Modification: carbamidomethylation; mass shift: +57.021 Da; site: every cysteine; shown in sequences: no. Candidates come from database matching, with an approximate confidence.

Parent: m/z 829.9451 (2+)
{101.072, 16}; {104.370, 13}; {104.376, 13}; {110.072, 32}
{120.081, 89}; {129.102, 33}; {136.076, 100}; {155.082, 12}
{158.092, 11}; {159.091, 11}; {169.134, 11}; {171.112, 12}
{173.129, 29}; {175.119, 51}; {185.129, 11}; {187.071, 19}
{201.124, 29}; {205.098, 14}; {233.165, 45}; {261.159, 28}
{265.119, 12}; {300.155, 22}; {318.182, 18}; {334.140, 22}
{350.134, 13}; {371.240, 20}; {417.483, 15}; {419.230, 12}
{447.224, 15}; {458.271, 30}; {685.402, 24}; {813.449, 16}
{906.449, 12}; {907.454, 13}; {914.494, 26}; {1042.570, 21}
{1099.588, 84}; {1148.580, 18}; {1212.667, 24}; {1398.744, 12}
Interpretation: LFGELGGATQGAVSPVR (confident)
Mods: none
Formula: C73H119N21O23
Matched intensity: 63%
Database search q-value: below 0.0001
Source protein: 4Fe-4S dicluster domain protein (L490_1924, A0ABR4REA6)
Position in protein: 50-66
Observed mass: 1657.876 Da
Residues whose order the peaks leave open: L1-F2, G7-A8, G11-V13, P15-V16
Peak identities:
- 175.119: y(1)
- 371.240: y(3)
- 458.271: y(4)
- 685.402: y(7)
- 813.449: y(8)
- 914.494: y(9)
- 1042.570: y(11)
- 1099.588: y(12)
- 1212.667: y(13)
- 1398.744: y(15)
- 261.159: b(2)
- 318.182: b(3)
- 447.224: b(4)
- 158.092: y(1)-NH3
- 233.165: a(2)
- 419.230: a(4)
- 171.112: internal LG
- 187.071: internal GE
- 205.098: internal FG
- 300.155: internal GEL
- 334.140: internal FGE
- 101.072: imm(Q)
- 120.081: imm(F)

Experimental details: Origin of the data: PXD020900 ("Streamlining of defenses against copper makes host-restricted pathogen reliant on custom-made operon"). This sample is of Bordetella bronchiseptica origin. The protein sample was treated with trypsin for digestion. The spectra were recorded on Q Exactive.